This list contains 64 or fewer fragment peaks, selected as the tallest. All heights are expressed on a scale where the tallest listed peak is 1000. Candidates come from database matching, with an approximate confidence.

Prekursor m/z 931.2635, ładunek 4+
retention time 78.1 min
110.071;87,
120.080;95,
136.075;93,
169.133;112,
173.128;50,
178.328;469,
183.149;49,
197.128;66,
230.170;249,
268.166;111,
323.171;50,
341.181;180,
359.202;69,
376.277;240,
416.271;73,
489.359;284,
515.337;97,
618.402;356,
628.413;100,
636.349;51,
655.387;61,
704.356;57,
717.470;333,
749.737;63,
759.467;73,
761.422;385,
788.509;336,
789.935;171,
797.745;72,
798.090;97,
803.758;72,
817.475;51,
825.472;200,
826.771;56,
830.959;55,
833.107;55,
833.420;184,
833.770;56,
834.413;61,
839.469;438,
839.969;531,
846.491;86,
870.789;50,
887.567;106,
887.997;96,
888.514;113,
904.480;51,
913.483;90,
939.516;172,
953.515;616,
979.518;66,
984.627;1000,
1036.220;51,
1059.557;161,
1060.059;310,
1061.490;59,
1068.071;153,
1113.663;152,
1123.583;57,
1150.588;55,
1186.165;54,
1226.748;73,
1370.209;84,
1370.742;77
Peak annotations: y1 +K[TMT6plex] at 376.277 | y2 +L at 489.359 | y3 +E at 618.402 | y4 +V at 717.470 | y5 +A at 788.509 | y6 +V at 887.567 | y7 +P at 984.627 | y8 +E at 1113.663 | y9 +L at 1226.748 | b19++ at 1123.583 | b20+++ +Y at 803.758 | b23+++ +SLE at 913.483 | b3-H2O at 268.166 | imm H at 110.071 | imm Y at 136.075 | intact tag at 230.170
Peptide matches: {"SVVLMSHLGRPDGVPMPDK[TMT6plex]YSLEPVAVELK[TMT6plex]": "90%"}
Error: -2.8 ppm; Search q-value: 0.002; Protein: Phosphoglycerate kinase 1 (PGK1, P00558); Location: 57-86; Precursor neutral mass: 3721.025 Da

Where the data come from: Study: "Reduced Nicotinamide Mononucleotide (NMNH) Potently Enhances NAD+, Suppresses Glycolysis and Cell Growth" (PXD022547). Sample: Homo sapiens. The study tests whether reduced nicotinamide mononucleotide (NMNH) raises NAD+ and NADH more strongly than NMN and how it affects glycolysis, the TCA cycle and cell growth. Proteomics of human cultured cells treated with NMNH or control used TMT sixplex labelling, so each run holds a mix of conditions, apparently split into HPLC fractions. The sample: material: cultured cells. The protein sample was treated with trypsin for digestion. Precursors were fragmented using HCD; instrument: Orbitrap Fusion Lumos.